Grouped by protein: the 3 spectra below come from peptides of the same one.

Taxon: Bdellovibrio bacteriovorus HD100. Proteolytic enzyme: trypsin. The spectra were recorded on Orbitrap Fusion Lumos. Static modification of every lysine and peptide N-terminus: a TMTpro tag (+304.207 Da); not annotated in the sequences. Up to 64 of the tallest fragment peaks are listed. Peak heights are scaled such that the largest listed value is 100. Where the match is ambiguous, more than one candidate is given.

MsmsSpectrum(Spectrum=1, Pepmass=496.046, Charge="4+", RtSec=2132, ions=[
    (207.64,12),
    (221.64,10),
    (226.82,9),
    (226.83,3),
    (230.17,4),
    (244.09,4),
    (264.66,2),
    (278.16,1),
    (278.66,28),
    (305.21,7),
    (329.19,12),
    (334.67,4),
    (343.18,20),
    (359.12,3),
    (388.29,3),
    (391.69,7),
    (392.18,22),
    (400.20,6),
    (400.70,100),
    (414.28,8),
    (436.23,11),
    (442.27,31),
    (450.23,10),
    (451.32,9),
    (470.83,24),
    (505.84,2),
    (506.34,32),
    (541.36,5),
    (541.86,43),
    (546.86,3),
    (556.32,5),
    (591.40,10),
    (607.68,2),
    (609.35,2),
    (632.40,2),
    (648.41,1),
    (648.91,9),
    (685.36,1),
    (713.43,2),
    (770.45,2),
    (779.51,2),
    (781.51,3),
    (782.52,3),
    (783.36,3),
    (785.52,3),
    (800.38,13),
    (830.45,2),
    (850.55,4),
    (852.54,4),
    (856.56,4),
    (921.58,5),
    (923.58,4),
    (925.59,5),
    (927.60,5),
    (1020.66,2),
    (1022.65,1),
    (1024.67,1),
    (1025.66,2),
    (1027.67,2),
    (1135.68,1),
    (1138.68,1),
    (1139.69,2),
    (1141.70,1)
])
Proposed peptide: HNEDVAAGKK (99%)
Assigned peaks: 400.70 (b4^2+), 541.86 (y5^2+), 506.34 (y4^2+), 442.27 (b1), 278.66 (b2^2+), 470.83 (y3^2+), 392.18 (b4-17^2+), 343.18 (b3^2+), 800.38 (b4), 591.40 (y6^2+), 221.64 (b1^2+), 450.23 (b5^2+), 451.32 (y1), 648.91 (y7^2+), 414.28 (a1), 391.69 (b4-18^2+), 305.21 (intact tag), 556.32 (b2), 334.67 (b3-17^2+), 244.09 (int(NE)), 359.12 (int(NED)), 783.36 (b4-17), 713.43 (y8^2+), 632.40 (int(AAGK)), 770.45 (y9^2+), 685.36 (b3)

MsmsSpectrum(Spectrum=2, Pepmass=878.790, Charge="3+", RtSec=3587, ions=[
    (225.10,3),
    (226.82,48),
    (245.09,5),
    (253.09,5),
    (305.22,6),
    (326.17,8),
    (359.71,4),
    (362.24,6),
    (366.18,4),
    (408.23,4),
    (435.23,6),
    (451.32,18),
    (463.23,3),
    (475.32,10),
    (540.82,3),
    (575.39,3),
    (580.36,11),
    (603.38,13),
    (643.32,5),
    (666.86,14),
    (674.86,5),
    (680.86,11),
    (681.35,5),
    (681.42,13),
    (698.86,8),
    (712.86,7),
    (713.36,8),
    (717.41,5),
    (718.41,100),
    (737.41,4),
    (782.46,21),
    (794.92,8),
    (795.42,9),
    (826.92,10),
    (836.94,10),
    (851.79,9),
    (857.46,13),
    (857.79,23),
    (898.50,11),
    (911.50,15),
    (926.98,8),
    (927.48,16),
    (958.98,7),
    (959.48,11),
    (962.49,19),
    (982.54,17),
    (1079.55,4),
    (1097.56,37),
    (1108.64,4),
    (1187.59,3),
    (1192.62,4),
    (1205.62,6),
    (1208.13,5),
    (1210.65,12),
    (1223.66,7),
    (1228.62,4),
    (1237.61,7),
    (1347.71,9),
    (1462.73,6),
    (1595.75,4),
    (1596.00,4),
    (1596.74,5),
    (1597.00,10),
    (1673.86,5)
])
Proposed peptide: GLQDPM(+15.99)PIDHIDAETTEK (99%)
Assigned peaks: 718.41 (b4), 1097.56 (y7), 857.79 (parent-64^3+ isotope), 782.46 (y4), 962.49 (b6), 451.32 (y1), 982.54 (y6), 927.48 (y14-64^2+ isotope), 911.50 (y5), 603.38 (b3), 857.46 (parent-64^3+), 1210.65 (y8), 898.50 (b6-64), 959.48 (y14^2+ isotope), 580.36 (y2), 836.94 (y12^2+), 475.32 (b2), 826.92 (b12^2+), 1347.71 (y9), 926.98 (y14-64^2+), 713.36 (b10^2+ isotope), 326.17 (int(PID)), 712.86 (b10^2+), 1223.66 (b9-64), 958.98 (y14^2+), 362.24 (b1), 1462.73 (y10), 305.22 (intact tag), 253.09 (int(DH)), 245.09 (int(PM(+15.99))), 366.18 (int(IDH)), 1108.64 (b8-64), 1079.55 (y7-18), 225.10 (int(DH-28)), 463.23 (int(PIDH)), 575.39 (a3)

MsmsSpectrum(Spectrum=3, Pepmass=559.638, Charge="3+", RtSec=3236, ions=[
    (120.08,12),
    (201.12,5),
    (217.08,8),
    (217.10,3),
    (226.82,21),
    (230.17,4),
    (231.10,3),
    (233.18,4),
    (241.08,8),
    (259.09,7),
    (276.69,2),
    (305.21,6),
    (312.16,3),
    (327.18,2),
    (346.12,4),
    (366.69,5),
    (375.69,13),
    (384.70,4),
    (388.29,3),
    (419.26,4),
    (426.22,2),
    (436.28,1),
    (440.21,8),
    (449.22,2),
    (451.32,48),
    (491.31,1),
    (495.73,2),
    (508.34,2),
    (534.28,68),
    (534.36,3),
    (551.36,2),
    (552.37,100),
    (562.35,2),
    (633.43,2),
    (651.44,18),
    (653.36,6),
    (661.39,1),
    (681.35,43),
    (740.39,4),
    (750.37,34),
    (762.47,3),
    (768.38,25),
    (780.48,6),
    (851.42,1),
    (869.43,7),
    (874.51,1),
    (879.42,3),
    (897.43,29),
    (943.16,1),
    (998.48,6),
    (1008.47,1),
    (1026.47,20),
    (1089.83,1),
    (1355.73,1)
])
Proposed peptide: GGDFSEEVTK (99%)
Assigned peaks: 552.37 (y2), 534.28 (b3), 451.32 (y1), 681.35 (b4), 750.37 (b5-18), 897.43 (b6), 768.38 (b5), 1026.47 (b7), 651.44 (y3), 120.08 (immonium F), 241.08 (int(EE-18)), 217.08 (int(SE)), 869.43 (a6), 259.09 (int(EE)), 653.36 (a4), 998.48 (a7), 305.21 (intact tag), 780.48 (y4), 201.12 (int(VT)), 419.26 (b2), 346.12 (int(SEE)), 740.39 (a5), 534.36 (y2-18), 762.47 (y4-18), 231.10 (int(EE-28)), 879.42 (b6-18), 633.43 (y3-18), 276.69 (y2^2+), 1008.47 (b7-18)

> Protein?
Electron transfer flavoprotein-ubiquinone oxidoreductase (etf-QO, Q6MPB3).

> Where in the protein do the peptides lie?
HNEDVAAGKK (43-52), GGDFSEEVTK (378-387), GLQDPMPIDHIDAETTEK (433-450).

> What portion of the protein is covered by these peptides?
That is 38 of 578 residues, so 7%.